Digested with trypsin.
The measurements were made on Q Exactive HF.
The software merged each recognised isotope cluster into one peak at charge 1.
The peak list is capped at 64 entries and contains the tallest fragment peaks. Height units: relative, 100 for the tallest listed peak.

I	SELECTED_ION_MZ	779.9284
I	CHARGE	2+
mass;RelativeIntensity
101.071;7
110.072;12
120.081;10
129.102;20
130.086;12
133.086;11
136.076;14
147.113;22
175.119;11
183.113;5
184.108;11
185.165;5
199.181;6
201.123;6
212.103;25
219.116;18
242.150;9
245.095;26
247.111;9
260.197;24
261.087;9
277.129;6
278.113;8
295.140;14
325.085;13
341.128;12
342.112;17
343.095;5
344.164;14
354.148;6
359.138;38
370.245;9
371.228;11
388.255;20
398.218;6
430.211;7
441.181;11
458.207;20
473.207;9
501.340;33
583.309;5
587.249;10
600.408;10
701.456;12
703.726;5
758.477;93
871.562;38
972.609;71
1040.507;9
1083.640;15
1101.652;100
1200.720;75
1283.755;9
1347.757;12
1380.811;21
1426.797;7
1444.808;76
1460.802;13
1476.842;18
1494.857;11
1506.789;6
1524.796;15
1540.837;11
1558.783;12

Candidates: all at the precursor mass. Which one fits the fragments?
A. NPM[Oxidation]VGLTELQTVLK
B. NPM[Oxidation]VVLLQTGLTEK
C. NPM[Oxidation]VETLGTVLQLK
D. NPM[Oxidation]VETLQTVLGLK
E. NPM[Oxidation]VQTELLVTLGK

Select C (NPM[Oxidation]VETLGTVLQLK). Matched b and y ion counts: 10 for A, 8 for B, 17 for C, 13 for D and 8 for E.

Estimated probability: 99%
Fragment ions: y1 (147.113), y2 (260.197), y3 (388.255), y4 (501.340), y5 (600.408), y6 (701.456), y7 (758.477), y8 (871.562), y9 (972.609), y10 (1101.652), y11 (1200.720), y12 (1347.757), y13 (1444.808), b2 (212.103), b3 (359.138), b4 (458.207), b5 (587.249), y1-H2O (129.102), y1-NH3 (130.086), y3-H2O (370.245), y3-NH3 (371.228), y10-H2O (1083.640), y12-CH4SO (1283.755), y13-CH4SO (1380.811), y13-H2O (1426.797), b3-CH4SO (295.140), b3-H2O (341.128), b3-NH3 (342.112), b4-NH3 (441.181), b10-H2O (1040.507), a2 (184.108), a4 (430.211), int. TV-H2O (183.113), int. TV (201.123), int. M[Oxidation]V-CO (219.116), int. LQ (242.150), int. PM[Oxidation] (245.095), int. M[Oxidation]V (247.111), int. PM[Oxidation]V (344.164), int. PM[Oxidation]VE (473.207), Imm-Q (101.071)